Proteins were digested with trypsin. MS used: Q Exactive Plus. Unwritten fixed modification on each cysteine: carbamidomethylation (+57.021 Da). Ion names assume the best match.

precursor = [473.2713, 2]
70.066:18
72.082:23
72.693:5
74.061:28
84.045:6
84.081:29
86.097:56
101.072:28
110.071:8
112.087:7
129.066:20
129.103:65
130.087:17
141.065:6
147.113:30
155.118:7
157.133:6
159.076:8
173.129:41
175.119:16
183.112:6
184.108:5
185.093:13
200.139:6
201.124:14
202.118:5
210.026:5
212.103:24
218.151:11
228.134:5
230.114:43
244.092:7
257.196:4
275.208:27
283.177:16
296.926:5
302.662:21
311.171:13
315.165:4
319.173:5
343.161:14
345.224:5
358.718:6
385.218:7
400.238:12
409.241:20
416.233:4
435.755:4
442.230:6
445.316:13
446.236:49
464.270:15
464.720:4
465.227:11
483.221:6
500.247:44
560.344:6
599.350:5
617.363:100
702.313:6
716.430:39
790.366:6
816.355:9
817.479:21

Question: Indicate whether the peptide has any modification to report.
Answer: No reportable modification.

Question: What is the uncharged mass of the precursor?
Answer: Mass (neutral) 944.528 Da, computed as (m/z − 1.00728) × 2.

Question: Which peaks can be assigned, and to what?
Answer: y1 +K (147.11), y2 +K (275.21), y4 +AV (445.32), y5 +D (560.34), y6 +G (617.36), y7 +V (716.43), y7^2+ (358.72), y8 +T (817.48), y8^2+ (409.24), b2 +GA (129.07), b3 +T (230.11), y1-H2O (129.10), y1-NH3 (130.09), y2-H2O (257.20), y6-H2O (599.35), y8-H2O^2+ (400.24), y9-H2O^2+ (435.76), b3-H2O (212.10), b4-H2O (311.17), b6-H2O (483.22), a2 (101.07), a3 (202.12), precursor-H2O^2+ (464.27), int. TV-CO (173.13), int. TV-H2O (183.11), int. TV (201.12), int. GDA (244.09), int. VGDA (343.16), Imm-V (72.08), Imm-T (74.06), Imm-K-NH3 (84.08)

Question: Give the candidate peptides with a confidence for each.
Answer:
1. GATVGDAVKK (confidence 0.99)

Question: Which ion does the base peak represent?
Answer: m/z 617.363 is y6: the last 6 residues (GDAVKK), charge 1+.

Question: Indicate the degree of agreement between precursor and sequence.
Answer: Taking 473.2718 as the calculated m/z, the error equals -1.1 ppm.

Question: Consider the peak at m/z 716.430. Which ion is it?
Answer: For m/z 716.430, the assignment is y7: the last 7 residues (VGDAVKK), charge 1+.

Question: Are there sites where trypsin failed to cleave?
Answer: Missed after K9; count 1.